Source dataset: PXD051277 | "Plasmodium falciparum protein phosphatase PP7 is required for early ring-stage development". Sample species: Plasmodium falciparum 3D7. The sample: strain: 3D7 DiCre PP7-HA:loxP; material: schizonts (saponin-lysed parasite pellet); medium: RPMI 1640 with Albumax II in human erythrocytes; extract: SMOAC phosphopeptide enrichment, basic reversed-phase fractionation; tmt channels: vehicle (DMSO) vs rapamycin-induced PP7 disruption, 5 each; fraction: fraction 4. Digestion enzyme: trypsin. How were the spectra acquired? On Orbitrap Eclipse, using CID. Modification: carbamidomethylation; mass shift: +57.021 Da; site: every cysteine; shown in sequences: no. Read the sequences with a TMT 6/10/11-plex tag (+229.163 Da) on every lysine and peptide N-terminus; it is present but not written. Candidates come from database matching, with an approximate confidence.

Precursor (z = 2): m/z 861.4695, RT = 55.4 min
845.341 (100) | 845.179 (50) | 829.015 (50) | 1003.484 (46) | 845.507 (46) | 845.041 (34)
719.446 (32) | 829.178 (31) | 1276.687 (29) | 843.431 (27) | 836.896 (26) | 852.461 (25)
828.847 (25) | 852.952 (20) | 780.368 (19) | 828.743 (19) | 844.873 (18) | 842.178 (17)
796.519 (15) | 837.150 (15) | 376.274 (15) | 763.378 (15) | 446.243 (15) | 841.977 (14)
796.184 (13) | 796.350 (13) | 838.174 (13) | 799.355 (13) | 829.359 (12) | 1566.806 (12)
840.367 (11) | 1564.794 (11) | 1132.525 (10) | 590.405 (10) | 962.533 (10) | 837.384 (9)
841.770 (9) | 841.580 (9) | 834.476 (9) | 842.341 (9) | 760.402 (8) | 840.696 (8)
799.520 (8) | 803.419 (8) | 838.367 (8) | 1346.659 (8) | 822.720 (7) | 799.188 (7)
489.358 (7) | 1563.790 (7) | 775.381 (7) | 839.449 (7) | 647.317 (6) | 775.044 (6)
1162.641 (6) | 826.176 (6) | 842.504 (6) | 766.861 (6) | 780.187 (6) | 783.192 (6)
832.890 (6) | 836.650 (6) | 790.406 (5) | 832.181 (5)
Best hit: TDNSIQDETLK
Match confidence: 0.99
PTMs: only the fixed ones
Calculated monoisotopic mass: 1720.9249 Da
Precursor mass error: -0.3 ppm
Bonds covered: 9 of 10
Protein match: Proliferation-associated protein 2g4, putative (PF3D7_1428300, Q8ILI2)
Protein's organism: Plasmodium falciparum
Neutral mass: 1720.924 Da
Order not shown by the fragments: T1-D2
What each peak is:
y1: 376.274
y2: 489.358
y3: 590.405
y4: 719.446
y5: 834.476
y6: 962.533
y8: 1162.641
y9: 1276.687
b2: 446.243
b4: 647.317
b5: 760.402
b7: 1003.484
b8: 1132.525
b10: 1346.659
p-H2O 2+: 852.461
p-NH3 2+: 852.952